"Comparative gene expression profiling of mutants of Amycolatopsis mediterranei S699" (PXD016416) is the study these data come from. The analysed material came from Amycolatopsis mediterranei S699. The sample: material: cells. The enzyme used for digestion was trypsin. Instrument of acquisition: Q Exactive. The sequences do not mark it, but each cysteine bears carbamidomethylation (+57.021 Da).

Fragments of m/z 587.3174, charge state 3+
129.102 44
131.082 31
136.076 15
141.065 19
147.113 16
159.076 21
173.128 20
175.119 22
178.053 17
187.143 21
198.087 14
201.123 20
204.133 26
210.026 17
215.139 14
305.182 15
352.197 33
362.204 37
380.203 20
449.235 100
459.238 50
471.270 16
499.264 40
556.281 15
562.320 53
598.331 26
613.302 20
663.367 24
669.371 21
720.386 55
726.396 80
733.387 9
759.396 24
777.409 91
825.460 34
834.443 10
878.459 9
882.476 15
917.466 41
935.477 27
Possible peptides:
1. ITHFVAGVGTGGTISGTGK [99%]
Modifications: none
Error: +2.2 ppm
Intensity explained: 88%
Organism: Amycolatopsis mediterranei
Order not fixed by the main ion series: I1-T2
Fragment annotation:
129.102	y1-H2O
131.082	internal-GT-CO
141.065	internal-GT-H2O
147.113	y1
159.076	internal-GT
173.128	internal-IS-CO
187.143	a2
201.123	internal-IS
204.133	y2
215.139	b2
305.182	y3
352.197	b3
362.204	y4
380.203	y9-H2O^2+
449.235	y5
459.238	y11-H2O^2+
471.270	a4
499.264	b4
562.320	y6
598.331	b5
663.367	y7
669.371	b6
720.386	y8
726.396	b7
759.396	y9-H2O
777.409	y9
825.460	b8
878.459	y10
882.476	b9
917.466	y11-H2O
935.477	y11